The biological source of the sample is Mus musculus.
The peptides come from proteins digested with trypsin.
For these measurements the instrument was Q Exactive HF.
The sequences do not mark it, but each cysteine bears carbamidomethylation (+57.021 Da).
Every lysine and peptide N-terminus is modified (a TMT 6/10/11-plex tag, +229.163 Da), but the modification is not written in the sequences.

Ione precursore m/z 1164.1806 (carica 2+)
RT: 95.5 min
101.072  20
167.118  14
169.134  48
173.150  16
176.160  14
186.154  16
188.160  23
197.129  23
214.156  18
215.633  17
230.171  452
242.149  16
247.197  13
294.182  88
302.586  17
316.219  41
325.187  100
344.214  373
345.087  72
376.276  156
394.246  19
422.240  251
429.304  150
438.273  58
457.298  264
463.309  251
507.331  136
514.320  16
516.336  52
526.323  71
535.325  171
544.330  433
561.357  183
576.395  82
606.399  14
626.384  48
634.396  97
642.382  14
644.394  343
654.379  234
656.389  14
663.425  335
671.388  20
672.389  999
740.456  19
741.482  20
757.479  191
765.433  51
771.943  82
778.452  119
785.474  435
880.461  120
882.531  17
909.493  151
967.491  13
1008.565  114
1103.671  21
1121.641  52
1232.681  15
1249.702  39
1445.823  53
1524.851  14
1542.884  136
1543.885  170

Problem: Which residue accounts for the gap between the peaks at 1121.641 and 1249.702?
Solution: The gap is 128.061, which matches glutamine (Q), residue mass 128.059.

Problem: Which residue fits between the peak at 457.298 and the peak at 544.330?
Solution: The spacing of 87.032 matches serine (S), whose residue mass is 87.032.

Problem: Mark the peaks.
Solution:
  101.07 imm. Q
  169.13 PV-CO internal
  197.13 PV internal
  214.16 QL-CO internal
  230.17 intact tag
  242.15 QL internal
  294.18 PPV internal
  316.22 a1
  325.19 PVQ internal
  344.21 b1
  376.28 y1
  422.24 PPVQ internal
  429.30 a2
  438.27 PVQI internal
  457.30 b2
  463.31 y2
  516.34 a3
  526.32 b3-H2O
  535.33 PPVQI internal
  544.33 b3
  576.40 y3
  634.40 PPVQIV internal
  644.39 a4
  654.38 b4-H2O
  663.43 y4
  672.39 b4
  757.48 a5
  771.94 y12++
  778.45 y5
  785.47 b5
  882.53 b6
  909.49 y6
  1008.57 y7
  1121.64 y8
  1232.68 y9-NH3
  1249.70 y9
  1445.82 y11
  1542.88 y12
  1543.89 y12 M+1

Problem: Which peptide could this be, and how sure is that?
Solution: NLSQLPPVQIVMDSLSK (secure, 99%)

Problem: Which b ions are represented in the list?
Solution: b1, b2, b3, b4, b5 and b6.

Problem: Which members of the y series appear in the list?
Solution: y1, y2, y3, y4, y5, y6, y7, y8, y9, y11 and y12.

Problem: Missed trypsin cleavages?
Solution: Missed cleavages: none.